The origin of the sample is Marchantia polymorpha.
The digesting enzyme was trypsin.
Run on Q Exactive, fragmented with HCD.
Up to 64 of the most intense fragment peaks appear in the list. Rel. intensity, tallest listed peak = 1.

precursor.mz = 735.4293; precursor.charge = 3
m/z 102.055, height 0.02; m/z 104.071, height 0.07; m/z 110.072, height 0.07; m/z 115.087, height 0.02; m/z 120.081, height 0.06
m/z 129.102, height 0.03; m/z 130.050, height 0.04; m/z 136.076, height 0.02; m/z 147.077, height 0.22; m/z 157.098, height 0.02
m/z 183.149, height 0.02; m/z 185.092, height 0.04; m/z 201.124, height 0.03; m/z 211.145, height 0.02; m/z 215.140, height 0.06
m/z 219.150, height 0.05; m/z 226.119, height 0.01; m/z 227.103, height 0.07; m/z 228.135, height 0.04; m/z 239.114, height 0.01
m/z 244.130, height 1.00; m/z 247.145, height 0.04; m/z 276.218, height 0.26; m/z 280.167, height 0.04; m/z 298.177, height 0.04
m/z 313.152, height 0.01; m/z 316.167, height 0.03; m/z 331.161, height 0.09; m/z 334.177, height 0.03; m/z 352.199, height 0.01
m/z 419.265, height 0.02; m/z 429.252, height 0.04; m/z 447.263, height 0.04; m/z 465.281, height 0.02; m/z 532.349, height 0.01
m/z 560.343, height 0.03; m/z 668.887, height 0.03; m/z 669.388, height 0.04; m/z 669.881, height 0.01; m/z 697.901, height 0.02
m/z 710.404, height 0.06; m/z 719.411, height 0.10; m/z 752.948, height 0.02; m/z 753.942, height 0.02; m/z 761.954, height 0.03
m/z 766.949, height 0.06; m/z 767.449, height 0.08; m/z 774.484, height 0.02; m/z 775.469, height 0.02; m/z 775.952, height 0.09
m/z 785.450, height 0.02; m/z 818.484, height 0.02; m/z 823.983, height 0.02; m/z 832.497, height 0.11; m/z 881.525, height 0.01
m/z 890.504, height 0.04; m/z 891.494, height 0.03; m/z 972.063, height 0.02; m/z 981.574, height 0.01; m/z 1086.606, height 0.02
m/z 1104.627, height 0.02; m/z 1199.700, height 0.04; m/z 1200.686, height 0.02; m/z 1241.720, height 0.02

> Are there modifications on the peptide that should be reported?
Modifications to report: none.

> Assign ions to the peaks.
y1 +Q (147.077), y2 +P (244.130), y3 +S (331.161), b2 +FV (247.145), b3 +S (334.177), b4 +L (447.263), b5 +I (560.343), b7 +KS (775.469), b8 +D (890.504), b11 +PVI (1199.700), b12²⁺ +H (668.887), b13²⁺ +T (719.411), b14²⁺ +L (775.952), b15²⁺ +L (832.497), y1-NH3 (130.050), y2-H2O (226.119), y2-NH3 (227.103), y3-H2O (313.152), y11-NH3 (1200.686), b3-H2O (316.167), b4-H2O (429.252), b13-H2O²⁺ (710.404), b14-H2O²⁺ (766.949), b14-NH3²⁺ (767.449), b15-NH3²⁺ (823.983), b18-H2O²⁺ (972.063), a2 (219.150), a4 (419.265), a5 (532.349), int. SP-CO (157.098), int. LP-CO (183.149), int. SP (185.092), int. SL (201.124), int. LP (211.145), int. TL (215.140), int. HT (239.114), int. PLS-H2O (280.167), int. PLS (298.177), int. IHT (352.199), int. IHTL (465.281), H immonium (110.072), F immonium (120.081), b12²⁺ isotope (669.388)

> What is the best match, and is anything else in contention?
FVSLIKSDPVIHTLLPLSPQ [0.99]